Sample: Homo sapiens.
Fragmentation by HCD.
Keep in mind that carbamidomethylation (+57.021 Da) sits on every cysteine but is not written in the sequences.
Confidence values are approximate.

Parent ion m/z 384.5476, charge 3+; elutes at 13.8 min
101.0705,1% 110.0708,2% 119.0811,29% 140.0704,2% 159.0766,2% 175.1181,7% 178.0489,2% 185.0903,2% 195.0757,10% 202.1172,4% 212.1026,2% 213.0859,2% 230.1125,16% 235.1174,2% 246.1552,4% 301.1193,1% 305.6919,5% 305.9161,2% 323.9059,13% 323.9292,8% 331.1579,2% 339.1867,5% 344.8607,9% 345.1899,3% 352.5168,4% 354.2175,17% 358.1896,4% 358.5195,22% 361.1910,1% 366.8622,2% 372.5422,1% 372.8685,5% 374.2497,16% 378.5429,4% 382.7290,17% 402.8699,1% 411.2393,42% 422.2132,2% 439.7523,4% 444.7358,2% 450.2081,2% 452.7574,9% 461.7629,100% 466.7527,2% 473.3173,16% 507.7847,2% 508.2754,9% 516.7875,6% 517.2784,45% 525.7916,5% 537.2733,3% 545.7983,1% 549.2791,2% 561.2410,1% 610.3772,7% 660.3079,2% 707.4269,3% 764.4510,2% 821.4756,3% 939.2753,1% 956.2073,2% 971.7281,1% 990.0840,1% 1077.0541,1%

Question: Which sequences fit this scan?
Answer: TQTGGPHVKAR
Estimated confidence: 0.99

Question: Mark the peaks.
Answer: Q immonium 101.07, H immonium 110.07, int. TG 159.08, y1 175.12, a2 202.12, b2-H2O 212.10, b2-NH3 213.09, b2 230.11, int. PH 235.12, y2 246.16, y5²⁺ 305.69, b3 331.16, y6²⁺ 354.22, y3 374.25, precursor-H2O³⁺ 378.54, y7²⁺ 382.73, y8²⁺ 411.24, b9-H2O²⁺ 444.74, y9-H2O²⁺ 452.76, y9²⁺ 461.76, y4 473.32, y10-H2O²⁺ 516.79, y10-NH3²⁺ 517.28, y10²⁺ 525.79, y5 610.38, y6 707.43, y7 764.45, y8 821.48

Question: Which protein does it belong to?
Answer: Filamin-A (FLNA, P21333), residues 1286 to 1296.

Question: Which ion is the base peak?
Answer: Identity of m/z 461.7629: y9²⁺ - the last 9 residues (TGGPHVKAR), charge 2+.

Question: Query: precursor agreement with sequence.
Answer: The mass error is +0.2 ppm, as the calculated m/z is 384.5475.